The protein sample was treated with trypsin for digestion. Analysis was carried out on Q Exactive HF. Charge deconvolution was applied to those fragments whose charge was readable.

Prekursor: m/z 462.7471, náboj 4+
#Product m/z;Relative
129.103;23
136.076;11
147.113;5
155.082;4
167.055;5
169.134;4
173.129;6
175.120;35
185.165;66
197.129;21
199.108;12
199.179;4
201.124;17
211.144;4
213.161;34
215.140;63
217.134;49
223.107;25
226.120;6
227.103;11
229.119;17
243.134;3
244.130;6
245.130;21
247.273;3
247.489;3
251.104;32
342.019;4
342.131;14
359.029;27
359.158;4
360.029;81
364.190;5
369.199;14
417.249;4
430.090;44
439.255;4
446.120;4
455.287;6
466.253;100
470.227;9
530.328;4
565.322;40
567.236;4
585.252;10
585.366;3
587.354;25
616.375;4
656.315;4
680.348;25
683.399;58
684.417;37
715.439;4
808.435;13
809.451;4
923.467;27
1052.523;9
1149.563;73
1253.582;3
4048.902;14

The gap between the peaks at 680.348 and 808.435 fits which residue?
The gap comes to 128.087. The residue that fits is lysine (K), residue mass 128.095.

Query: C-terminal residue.
Arginine (R).

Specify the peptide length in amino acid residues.
Residue count: 16.

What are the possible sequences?
1) LVEIPFPEDKDVPGHR	0.99

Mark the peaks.
y1 at 175.120, a2 at 185.165, b2 at 213.161, int(PED) at 342.131, int(DKD) at 359.158, y3 at 369.199, int(VEIP) at 439.255, b4 at 455.287, y4 at 466.253, int(PEDK) at 470.227, y5 at 565.322, int(PEDKD) at 585.252, y6 at 680.348, y7 at 808.435, y8 at 923.467, y9 at 1052.523, y10 at 1149.563